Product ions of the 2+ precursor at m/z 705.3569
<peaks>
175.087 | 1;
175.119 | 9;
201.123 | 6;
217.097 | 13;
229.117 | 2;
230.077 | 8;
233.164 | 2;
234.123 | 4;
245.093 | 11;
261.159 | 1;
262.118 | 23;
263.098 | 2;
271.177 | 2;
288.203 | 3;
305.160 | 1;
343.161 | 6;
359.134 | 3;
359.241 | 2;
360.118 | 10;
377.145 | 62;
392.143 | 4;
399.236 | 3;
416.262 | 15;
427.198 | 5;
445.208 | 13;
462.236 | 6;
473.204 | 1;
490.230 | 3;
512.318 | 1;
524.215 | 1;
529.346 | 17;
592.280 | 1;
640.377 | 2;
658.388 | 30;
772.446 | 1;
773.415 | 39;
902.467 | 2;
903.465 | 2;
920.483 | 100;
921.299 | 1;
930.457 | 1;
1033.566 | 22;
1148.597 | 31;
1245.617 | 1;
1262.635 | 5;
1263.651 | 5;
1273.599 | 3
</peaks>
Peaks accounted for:
y1: 175.119
y2: 288.203
y3: 359.241
y4: 416.262
y5: 529.346
y6: 658.388
y7: 773.415
y8: 920.483
y9: 1033.566
y10: 1148.597
y11: 1262.635
b2: 262.118
b3: 377.145
b4: 490.230
y2-NH3: 271.177
y4-NH3: 399.236
y5-NH3: 512.318
y6-H2O: 640.377
y8-H2O: 902.467
y8-NH3: 903.465
y11-NH3: 1245.617
b2-NH3: 245.093
b3-H2O: 359.134
b3-NH3: 360.118
b4-NH3: 473.204
a2: 234.123
a4: 462.236
internal DI-CO: 201.123
internal DI: 229.117
internal ND: 230.077
internal IF-CO: 233.164
internal IF: 261.159
internal NDI: 343.161
internal FDE: 392.143
Sequence: FNDIFDELGALR
Match confidence: 0.99
Chemical formula: C64H96N16O20
Calculated mass: 1408.6987 Da
Precursor mass error: +0.4 ppm
Protein match: Uncharacterized protein (Bd2680, Q6MJT8)
Taxon: Bdellovibrio bacteriovorus
Measured neutral mass: 1408.699 Da
Order not shown by the fragments: none

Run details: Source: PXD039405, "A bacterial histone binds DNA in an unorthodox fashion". Experimental condition: organism: Bdellovibrio bacteriovorus; material: cells; extract: whole cell extract; method: Q Exactive, HCD, 120 min gradient. Digested with trypsin. The experiment used HCD for fragmentation.